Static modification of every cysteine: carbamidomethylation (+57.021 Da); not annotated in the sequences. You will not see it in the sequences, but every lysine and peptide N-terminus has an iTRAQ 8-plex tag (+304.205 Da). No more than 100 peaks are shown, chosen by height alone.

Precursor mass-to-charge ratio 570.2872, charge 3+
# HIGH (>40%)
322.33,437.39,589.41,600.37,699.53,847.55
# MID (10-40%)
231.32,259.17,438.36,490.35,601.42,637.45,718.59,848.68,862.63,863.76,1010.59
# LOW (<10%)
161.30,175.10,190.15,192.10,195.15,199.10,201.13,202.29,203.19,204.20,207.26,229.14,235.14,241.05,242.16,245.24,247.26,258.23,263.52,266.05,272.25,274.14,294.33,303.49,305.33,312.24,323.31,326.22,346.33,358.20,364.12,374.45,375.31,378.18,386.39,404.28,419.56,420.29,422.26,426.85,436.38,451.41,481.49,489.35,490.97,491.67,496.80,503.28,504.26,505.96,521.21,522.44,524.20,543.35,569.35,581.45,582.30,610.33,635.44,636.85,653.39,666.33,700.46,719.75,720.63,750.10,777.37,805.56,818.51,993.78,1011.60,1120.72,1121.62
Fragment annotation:
  322.33 y2 +FR
  437.39 y3 +D
  600.37 y4 +Y
  699.53 y5 +V
  862.63 y6 +Y
  1120.72 y8 +EE
  610.33 y9²⁺ +V
  490.35 b2 +NA
  589.41 b3 +V
  718.59 b4 +E
  847.55 b5 +E
  1010.59 b6 +Y
  505.96 b6²⁺
  305.33 y2-NH3
  420.29 y3-NH3
  438.36 y3 iso1
  601.42 y4 iso1
  719.75 b4 iso1
  848.68 b5 iso1
  1011.60 b6 iso1
Best hit: NAVEEYVYDFR
Estimated probability: 0.99
PTMs: only the fixed ones
Formula: C71[13C]7H113N18[15N]O24
Monoisotopic mass: 1707.8411 Da
Bonds covered: 8 of 10

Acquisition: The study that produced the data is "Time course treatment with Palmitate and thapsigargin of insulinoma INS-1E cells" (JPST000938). Sample origin: Rattus rattus. Sample conditions: material: INS-1E insulinoma cells; strain: INS-1E. The enzyme used for digestion was trypsin. Acquired on LTQ Orbitrap Velos with CID. Fragment masses are of low resolution, good to about 0.5 m/z.